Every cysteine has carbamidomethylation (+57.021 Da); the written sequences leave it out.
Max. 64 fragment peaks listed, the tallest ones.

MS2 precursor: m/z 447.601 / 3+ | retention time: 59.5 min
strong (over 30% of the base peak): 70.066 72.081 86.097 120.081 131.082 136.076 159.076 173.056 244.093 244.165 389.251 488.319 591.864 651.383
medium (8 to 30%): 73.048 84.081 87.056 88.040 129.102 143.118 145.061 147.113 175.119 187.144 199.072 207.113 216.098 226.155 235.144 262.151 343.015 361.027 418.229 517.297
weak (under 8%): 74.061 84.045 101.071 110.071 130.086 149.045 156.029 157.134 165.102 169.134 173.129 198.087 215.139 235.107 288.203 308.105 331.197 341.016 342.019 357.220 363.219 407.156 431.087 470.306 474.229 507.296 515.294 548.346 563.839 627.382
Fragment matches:
* 147.113 = y1 +K
* 74.061 = y1++
* 244.165 = y2 +P
* 331.197 = y3 +S
* 418.229 = y4 +S
* 517.297 = y5 +V
* 548.346 = y10++
* 591.864 = y11++ +S
* 627.382 = y12++ +A
* 159.076 = b2 +SA
* 515.294 = b5 +SIR
* 363.219 = b7++ +IP
* 129.102 = y1-H2O
* 130.086 = y1-NH3
* 226.155 = y2-H2O
* 131.082 = a2
* 470.306 = int(SIRI)
* 70.066 = imm P
* 72.081 = imm V
* 84.081 = imm K-NH3
* 86.097 = imm L/I
Suggested sequence: SASIRIPVVSSPK - 0.99
Monoisotopic mass: 1339.7823 Da; Explained intensity: 41%; Source protein: Glutamine synthetase (glnA, P0A9C7); Protein's organism: Escherichia coli; Measured neutral mass: 1339.781 Da
Probably mixed in: DGAYVTLR (2+, m/z 447.74): b2 173.056, y1 175.119, b3 244.093, y2 288.203, y3 389.251, b4 407.156, y4 488.319, y5 651.383

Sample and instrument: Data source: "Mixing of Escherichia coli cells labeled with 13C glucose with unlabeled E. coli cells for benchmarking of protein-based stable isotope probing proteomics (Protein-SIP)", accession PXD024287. The sample is from Escherichia coli. The sample: strain: K-12; material: cell pellet; medium: M9 minimal medium with glucose. Cleavage enzyme: trypsin. The peptide ions were fragmented by HCD; the mass spectrometer was Q Exactive Plus.